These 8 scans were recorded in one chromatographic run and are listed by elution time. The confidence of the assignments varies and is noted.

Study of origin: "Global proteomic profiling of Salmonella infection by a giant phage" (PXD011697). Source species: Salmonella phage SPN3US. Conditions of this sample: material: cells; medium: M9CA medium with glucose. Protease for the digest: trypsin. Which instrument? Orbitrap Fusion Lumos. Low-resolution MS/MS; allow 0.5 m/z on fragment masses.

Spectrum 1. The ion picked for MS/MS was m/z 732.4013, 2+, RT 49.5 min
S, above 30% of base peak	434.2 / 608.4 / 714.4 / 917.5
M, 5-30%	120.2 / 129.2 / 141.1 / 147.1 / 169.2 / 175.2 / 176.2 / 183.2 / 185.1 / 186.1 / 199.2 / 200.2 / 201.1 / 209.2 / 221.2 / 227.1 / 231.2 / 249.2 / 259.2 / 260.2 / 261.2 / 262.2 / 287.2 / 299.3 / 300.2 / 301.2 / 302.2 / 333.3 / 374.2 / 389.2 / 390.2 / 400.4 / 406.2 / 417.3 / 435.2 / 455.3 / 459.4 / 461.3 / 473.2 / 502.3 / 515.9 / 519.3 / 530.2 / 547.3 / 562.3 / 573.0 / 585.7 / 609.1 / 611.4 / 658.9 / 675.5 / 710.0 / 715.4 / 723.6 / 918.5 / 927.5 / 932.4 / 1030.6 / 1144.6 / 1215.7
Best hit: FTANIK(cam)GLTQASR, 75% / another sequence or form, 25%
Neutral mass: 1462.788 Da
Fragment assignments: y1 = 175.2; a2 = 221.2; b2-H2O = 231.2; b2 = 249.2; y2 = 262.2; b3-H2O = 302.2; y3 = 333.3; a4 = 406.2; b4-NH3 = 417.3; b4 = 434.2; b4 isotope = 435.2; y8^2 = 459.4; y4 = 461.3; b9^2 = 502.3; y9^2 = 515.9; a5 = 519.3; b5-NH3 = 530.2; b5 = 547.3; y5 = 562.3; y10^2 = 573.0; y11^2 = 608.4; y12^2 = 658.9; y6 = 675.5; b6-H2O = 714.4; parent-H2O^2 = 723.6; y8 = 917.5; y8 isotope = 918.5; y9 = 1030.6; y10 = 1144.6; y11 = 1215.7

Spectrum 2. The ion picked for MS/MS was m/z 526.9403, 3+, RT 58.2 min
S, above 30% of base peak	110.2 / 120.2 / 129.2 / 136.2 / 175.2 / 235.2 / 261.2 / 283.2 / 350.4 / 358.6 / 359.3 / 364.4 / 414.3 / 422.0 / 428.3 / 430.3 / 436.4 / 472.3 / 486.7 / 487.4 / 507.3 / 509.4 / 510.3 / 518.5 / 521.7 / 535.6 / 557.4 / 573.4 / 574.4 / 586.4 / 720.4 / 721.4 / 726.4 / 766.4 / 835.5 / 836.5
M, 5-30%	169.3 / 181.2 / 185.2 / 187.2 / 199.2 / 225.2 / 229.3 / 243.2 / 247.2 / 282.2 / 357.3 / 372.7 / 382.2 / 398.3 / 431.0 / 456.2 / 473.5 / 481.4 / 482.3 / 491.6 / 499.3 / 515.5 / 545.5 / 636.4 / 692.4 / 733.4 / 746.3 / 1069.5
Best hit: KYW(diox)PHDFTLLAR, 85% / another sequence or form, 15%
Explained intensity: 34% | Neutral mass: 1577.799 Da
Fragment assignments: imm(H) = 110.2; imm(F) = 120.2; imm(Y) = 136.2; y1 = 175.2; y9^3 = 357.3; y3 = 359.3; b5^2 = 372.7; b6^2 = 430.3; y4 = 472.3; a3 = 482.3; y8^2 = 486.7; y9^2 = 535.6; y5 = 573.4; y5 isotope = 574.4; y6 = 720.4; y7 = 835.5; y7 isotope = 836.5; y9 = 1069.5

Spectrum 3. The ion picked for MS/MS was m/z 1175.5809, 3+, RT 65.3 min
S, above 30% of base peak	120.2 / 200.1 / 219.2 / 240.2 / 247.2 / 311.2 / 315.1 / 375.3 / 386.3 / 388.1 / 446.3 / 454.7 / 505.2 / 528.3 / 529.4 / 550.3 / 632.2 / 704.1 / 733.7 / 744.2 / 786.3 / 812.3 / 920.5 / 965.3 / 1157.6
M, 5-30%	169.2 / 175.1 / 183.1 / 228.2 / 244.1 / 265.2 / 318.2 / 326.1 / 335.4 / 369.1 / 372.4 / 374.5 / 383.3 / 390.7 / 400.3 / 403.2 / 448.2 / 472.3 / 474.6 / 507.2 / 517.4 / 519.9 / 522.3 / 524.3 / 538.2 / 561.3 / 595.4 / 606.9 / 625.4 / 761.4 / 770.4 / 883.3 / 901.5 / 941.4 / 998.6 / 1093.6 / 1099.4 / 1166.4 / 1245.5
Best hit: FVAQADPAAYPGGVVNAPIDPDKHFSDTDKPQR selected as M+1, 90%
Explained intensity: 29% | Protein: Putative virion structural protein 7 (SPN3US_0064, G5DEF7) | Species: Salmonella phage | Neutral mass: 3523.721 Da (M+1 peak)
Fragment assignments: imm(F) = 120.2; y1 = 175.1; a2 = 219.2; b2 = 247.2; b3 = 318.2; y3 = 400.3; b4 = 446.3; b5 = 517.4; y4 = 528.3; y4 isotope = 529.4; y5-H2O = 625.4; b6 = 632.2; y6 = 744.2; b16-H2O^2 = 770.4; y9 = 1093.6; b13 or y23^2 = 1245.5

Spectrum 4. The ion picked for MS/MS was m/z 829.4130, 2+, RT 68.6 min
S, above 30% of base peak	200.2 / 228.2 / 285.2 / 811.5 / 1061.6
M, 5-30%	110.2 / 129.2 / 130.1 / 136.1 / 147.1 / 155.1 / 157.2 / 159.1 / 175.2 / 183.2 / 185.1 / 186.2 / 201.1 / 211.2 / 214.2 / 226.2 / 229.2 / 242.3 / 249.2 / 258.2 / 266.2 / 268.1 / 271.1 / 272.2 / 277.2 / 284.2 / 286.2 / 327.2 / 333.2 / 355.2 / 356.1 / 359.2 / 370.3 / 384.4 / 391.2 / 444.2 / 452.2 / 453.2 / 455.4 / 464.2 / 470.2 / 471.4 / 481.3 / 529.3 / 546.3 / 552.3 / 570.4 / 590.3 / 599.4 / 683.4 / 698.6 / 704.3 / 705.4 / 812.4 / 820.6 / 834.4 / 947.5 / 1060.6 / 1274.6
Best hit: NLGVNVNLEN(deam)QEWK, 90% / NLGVNVNLENQ(deam)EWK, 5%
Explained intensity: 42% | Neutral mass: 1656.811 Da
Fragment assignments, assuming the first: y1-H2O = 129.2; y1 = 147.1; imm(W) = 159.1; a2 = 200.2; b2-NH3 = 211.2; b2 = 228.2; b3-NH3 = 268.1; b3 = 285.2; y2 = 333.2; b4 = 384.4; y3-H2O = 444.2; b5-NH3 = 481.3; y4 = 590.3; y5 = 705.4; parent-H2O^2 = 820.6; y6 = 834.4; y7 = 947.5; y8 = 1061.6; y10 = 1274.6

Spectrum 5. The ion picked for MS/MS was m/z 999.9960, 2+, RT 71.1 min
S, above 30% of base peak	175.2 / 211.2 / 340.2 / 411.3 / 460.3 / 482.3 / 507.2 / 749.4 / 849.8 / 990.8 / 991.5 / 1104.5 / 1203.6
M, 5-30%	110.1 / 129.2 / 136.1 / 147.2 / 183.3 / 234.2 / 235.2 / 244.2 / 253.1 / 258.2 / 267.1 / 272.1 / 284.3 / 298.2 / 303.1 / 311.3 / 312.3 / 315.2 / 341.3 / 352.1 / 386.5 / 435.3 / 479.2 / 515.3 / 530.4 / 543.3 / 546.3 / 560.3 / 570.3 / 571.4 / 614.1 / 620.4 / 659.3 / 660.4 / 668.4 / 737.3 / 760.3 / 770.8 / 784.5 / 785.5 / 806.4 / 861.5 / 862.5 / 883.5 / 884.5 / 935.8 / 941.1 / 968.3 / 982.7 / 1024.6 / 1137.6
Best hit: (+26)-IAEAAWQVNETTENIGAR, 90%
Explained intensity: 40% | Neutral mass: 1997.977 Da
Fragment assignments: y1 = 175.2; a2 = 183.3; b2 = 211.2; y3 = 303.1; a3 = 312.3; b3 = 340.2; b4 = 411.3; b5 = 482.3; y5 = 530.4; y6 = 659.3; b6 = 668.4; y8 = 861.5; parent-H2O^2 = 990.8; y10 = 1104.5; y11 = 1203.6

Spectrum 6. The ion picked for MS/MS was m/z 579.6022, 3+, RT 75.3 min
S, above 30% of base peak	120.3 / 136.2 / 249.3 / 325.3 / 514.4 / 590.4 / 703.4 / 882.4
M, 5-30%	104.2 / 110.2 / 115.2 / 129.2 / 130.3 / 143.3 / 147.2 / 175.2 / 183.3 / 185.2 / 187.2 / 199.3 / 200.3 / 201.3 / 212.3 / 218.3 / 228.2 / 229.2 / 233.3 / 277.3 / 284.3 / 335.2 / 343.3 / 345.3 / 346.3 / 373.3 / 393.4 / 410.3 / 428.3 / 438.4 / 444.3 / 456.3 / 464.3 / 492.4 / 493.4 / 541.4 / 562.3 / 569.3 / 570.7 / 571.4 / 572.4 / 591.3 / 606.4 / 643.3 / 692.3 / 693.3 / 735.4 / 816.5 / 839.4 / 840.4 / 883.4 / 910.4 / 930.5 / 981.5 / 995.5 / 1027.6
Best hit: AAAN(deam)NAELAAFIDEC(cam)R, 55% / AAANN(deam)AELAAFIDEC(cam)R, 40%
Neutral mass: 1735.785 Da
Fragment assignments, assuming the first: a2 = 115.2; imm(F) = 120.3; b2 = 143.3; y1 = 175.2; y2 = 335.2; y3 = 464.3; b6 or b11-H2O^2 = 514.4; y4-NH3 = 562.3; b7 = 643.3; y5 = 692.3; y5 isotope = 693.3; y6 = 839.4; y6 isotope = 840.4; y7 = 910.4; y8 = 981.5; b11-H2O = 1027.6

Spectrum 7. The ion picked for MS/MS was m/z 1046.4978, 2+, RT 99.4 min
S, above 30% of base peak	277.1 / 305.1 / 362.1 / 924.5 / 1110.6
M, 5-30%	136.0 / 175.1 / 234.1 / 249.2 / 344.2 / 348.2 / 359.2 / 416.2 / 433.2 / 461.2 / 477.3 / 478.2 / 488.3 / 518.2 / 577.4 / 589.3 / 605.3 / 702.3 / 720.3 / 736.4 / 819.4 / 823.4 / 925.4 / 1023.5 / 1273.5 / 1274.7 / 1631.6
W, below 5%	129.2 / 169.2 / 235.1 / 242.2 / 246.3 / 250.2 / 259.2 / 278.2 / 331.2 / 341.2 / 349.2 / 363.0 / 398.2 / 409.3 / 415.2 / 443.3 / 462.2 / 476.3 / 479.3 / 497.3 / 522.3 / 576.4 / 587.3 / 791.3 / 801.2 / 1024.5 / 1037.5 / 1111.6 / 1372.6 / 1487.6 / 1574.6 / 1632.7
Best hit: (+26)-DYGVGSDVYSVTSFTELAR, 85% / another sequence or form, 15%
Explained intensity: 84% | Neutral mass: 2090.981 Da
Fragment assignments: imm(Y) = 136.0; y1 = 175.1; y2 = 246.3; a2 = 277.1; b2 = 305.1; y3-H2O = 341.2; b3-H2O = 344.2; y3 = 359.2; b3 = 362.1; b3 isotope = 363.0; a4 = 433.2; b4-H2O = 443.3; b4 = 461.2; b4 isotope = 462.2; y4 = 488.3; b5 = 518.2; a6 = 577.4; b6-H2O = 587.3; y5 = 589.3; b6 = 605.3; b7-H2O = 702.3; b7 = 720.3; y6 = 736.4; a8 = 791.3; b8-H2O = 801.2; b8 = 819.4; y7 = 823.4; y8 = 924.5; y8 isotope = 925.4; y9 = 1023.5; y9 isotope = 1024.5; parent-H2O^2 = 1037.5; y10 = 1110.6; y10 isotope = 1111.6; y11 = 1273.5; y11 isotope = 1274.7; y12 = 1372.6; y13 = 1487.6; y14 = 1574.6; y15 = 1631.6; y15 isotope = 1632.7

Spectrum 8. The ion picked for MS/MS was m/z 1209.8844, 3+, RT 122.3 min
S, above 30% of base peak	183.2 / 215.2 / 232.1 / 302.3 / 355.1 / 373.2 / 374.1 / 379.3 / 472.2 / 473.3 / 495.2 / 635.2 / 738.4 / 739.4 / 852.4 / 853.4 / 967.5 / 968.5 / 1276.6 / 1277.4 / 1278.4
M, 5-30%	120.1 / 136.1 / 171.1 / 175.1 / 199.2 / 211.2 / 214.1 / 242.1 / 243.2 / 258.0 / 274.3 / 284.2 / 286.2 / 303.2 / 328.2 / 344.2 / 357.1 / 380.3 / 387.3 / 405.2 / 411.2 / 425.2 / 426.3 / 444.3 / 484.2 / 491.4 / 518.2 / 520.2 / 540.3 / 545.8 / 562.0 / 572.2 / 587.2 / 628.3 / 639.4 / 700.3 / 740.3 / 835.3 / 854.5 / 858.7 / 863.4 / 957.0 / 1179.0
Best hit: DDAAVYDLGN(deam)GTSIISTTDFFM(ox)PIVDNPFDFGR, 60% / DDAAVYDLGNGTSIISTTDFFM(ox)PIVDN(deam)PFDFGR, 20% / another sequence or form, 20%
Neutral mass: 3626.631 Da
Fragment assignments, assuming the first: imm(F) = 120.1; imm(Y) = 136.1; y1 = 175.1; y2-H2O = 214.1; y2 = 232.1; b4-H2O = 355.1; b4 = 373.2; y3 = 379.3; b5 = 472.2; y8^2 = 484.2; b6 = 635.2; y6 = 738.4; y7-NH3 or a8 = 835.3; y7 = 852.4; y7 isotope = 853.4; b8 = 863.4; y8 or y16^2 = 967.5; y11 = 1276.6; y11 isotope = 1277.4